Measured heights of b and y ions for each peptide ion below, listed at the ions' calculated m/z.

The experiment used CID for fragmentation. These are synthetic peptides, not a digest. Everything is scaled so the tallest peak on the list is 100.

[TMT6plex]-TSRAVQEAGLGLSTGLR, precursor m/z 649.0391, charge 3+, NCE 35
287.679	8	b3(2+)
288.203	5	y2
323.198	5	b4(2+)
331.218	7	b1
345.224	5	y3
372.732	7	b5(2+)
436.761	17	b6(2+)
446.272	13	y4
472.780	3	y10(2+)
501.283	100	b7(2+)
533.304	28	y5
536.801	43	b8(2+)
565.312	67	b9(2+)
574.351	7	b3
601.330	7	y12(2+)
621.854	75	b10(2+)
650.365	3	b11(2+)
686.383	3	y14(2+)
703.410	87	y7
706.907	37	b12(2+)
744.457	5	b5
750.423	33	b13(2+)
800.946	12	b14(2+)
807.950	22	y16(2+)
816.494	20	y8
829.457	38	b15(2+)
872.515	5	b6
873.515	52	y9
885.999	35	b16(2+)
944.552	43	y10
1001.558	3	b7
1072.595	3	b8
1073.595	12	y11
1129.616	7	b9
1201.654	5	y12
1242.700	3	b10
1299.722	3	b11
1300.722	3	y13
1371.759	3	y14

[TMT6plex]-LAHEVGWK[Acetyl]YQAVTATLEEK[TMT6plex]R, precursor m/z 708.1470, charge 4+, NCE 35
266.692	2	y2(2+)
276.179	4	b3(2+)
331.213	2	y3(2+)
340.700	12	b4(2+)
343.254	4	b1
359.215	4	y7(3+)
390.234	12	b5(2+)
395.735	2	y4(2+)
398.227	2	b8(3+)
414.291	10	b2
418.745	12	b6(2+)
449.600	1	y10(3+)
452.277	2	y5(2+)
492.286	2	y11(3+)
495.268	2	b10(3+)
502.801	4	y6(2+)
511.785	6	b7(2+)
518.947	2	b11(3+)
532.377	7	y2
538.319	10	y7(2+)
546.640	4	y12(3+)
551.350	10	b3
551.970	4	b12(3+)
585.652	9	b13(3+)
588.843	13	y8(2+)
596.837	46	b8(2+)
603.342	14	y13(3+)
609.331	8	b14(3+)
638.377	19	y9(2+)
643.014	12	b15(3+)
661.419	3	y3
665.368	30	y14(3+)
673.896	43	y10(2+)
678.369	19	b9(2+)
680.393	38	b4
684.376	15	y15(3+)
717.398	2	y16(3+)
723.723	1	b17(3+)
737.925	49	y11(2+)
742.398	15	b10(2+)
760.413	4	y17(3+)
777.917	11	b11(2+)
779.461	12	b5
790.462	4	y4
806.099	5	y18(3+)
819.457	100	y12(2+)
827.451	3	b12(2+)
829.778	7	y19(3+)
836.483	10	b6
877.975	4	b13(2+)
885.823	8	b19(3+)
903.546	5	y5
904.509	43	y13(2+)
913.494	4	b14(2+)
964.017	1	b15(2+)
997.549	9	y14(2+)
1004.594	2	y6
1020.559	2	b16(2+)
1022.562	5	b7
1026.060	35	y15(2+)
1075.631	6	y7
1149.602	1	b18(2+)
1192.668	2	b8
1355.731	1	b9

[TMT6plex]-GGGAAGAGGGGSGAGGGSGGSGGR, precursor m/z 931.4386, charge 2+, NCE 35
287.192	5	b1
289.162	2	y3
344.213	11	b2
401.235	29	b3
433.215	6	y5
472.272	61	b4
490.237	10	y6
543.309	52	b5
577.269	11	y7
600.330	63	b6
631.777	2	y18(2+)
634.290	11	y8
660.288	2	y19(2+)
671.367	57	b7
691.312	17	y9
728.389	36	b8
731.325	9	y21(2+)
748.333	36	y10
759.836	2	y22(2+)
785.410	30	b9
788.346	5	y23(2+)
819.370	14	y11
842.432	24	b10
876.392	37	y12
899.453	27	b11
963.424	25	y13
986.485	30	b12
1020.445	15	y14
1043.507	21	b13
1077.467	24	y15
1114.544	55	b14
1134.488	35	y16
1171.565	33	b15
1191.510	84	y17
1228.587	12	b16
1262.547	23	y18
1285.608	16	b17
1319.568	100	y19
1372.640	24	b18
1390.605	65	y20
1429.662	14	b19
1461.643	10	y21
1486.683	9	b20
1518.664	8	y22
1573.715	8	b21
1575.685	14	y23
1630.737	4	b22
1687.758	15	b23

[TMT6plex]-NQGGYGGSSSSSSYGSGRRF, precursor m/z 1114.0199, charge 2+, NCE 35
344.213	3	b1
472.272	6	b2
529.293	3	b3
586.315	6	b4
749.378	9	b5
806.399	6	b6
863.421	6	b7
878.388	6	y18(2+)
942.417	6	y19(2+)
950.453	6	b8
953.430	12	b18(2+)
1016.491	9	y9
1031.480	100	b19(2+)
1037.485	9	b9
1211.549	3	b11
1298.581	3	b12
1385.613	3	b13
1548.676	6	b14
1905.852	6	b18

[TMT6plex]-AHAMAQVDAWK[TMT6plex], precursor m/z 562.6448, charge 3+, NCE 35
219.637	2	b2(2+)
255.155	4	b3(2+)
281.681	2	y2(2+)
301.207	2	b1
317.200	1	y3(2+)
320.676	9	b4(2+)
356.194	13	b5(2+)
376.276	73	y1
420.223	81	b6(2+)
424.247	2	y5(2+)
438.266	5	b2
469.758	54	b7(2+)
488.277	3	y6(2+)
509.303	7	b3
523.795	4	y7(2+)
527.271	100	b8(2+)
589.315	2	y8(2+)
624.834	3	y9(2+)
633.392	29	y3
640.344	12	b4
655.829	34	b10(2+)
693.364	2	y10(2+)
711.381	12	b5
748.419	56	y4
839.440	7	b6
847.488	12	y5
938.508	1	b7
1124.572	1	b9

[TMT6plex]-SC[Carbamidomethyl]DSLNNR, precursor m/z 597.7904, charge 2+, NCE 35
175.119	2	y1
289.162	5	y2
317.202	6	b1
403.205	4	y3
477.233	7	b2
516.289	3	y4
592.260	100	b3
603.321	41	y5
679.292	12	b4
718.348	3	y6
792.376	14	b5
878.378	8	y7
906.419	15	b6
1020.462	13	b7

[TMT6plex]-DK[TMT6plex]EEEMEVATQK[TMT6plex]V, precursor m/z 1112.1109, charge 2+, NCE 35
345.197	2	b1
475.344	11	y2
567.823	2	y8(2+)
603.403	6	y3
610.815	2	b6(2+)
632.344	1	y9(2+)
675.337	3	b7(2+)
702.455	4	b2
704.450	14	y4
760.389	3	b9(2+)
775.488	20	y5
810.913	2	b10(2+)
831.498	8	b3
874.556	16	y6
940.016	100	y12(2+)
960.540	15	b4
1003.599	6	y7
1053.571	47	b12(2+)
1089.583	24	b5
1134.639	12	y8
1220.623	8	b6
1263.682	7	y9
1349.666	22	b7
1392.724	9	y10
1448.734	15	b8
1519.771	11	b9
1521.767	4	y11
1620.819	4	b10
1748.878	6	b11
1879.025	4	y12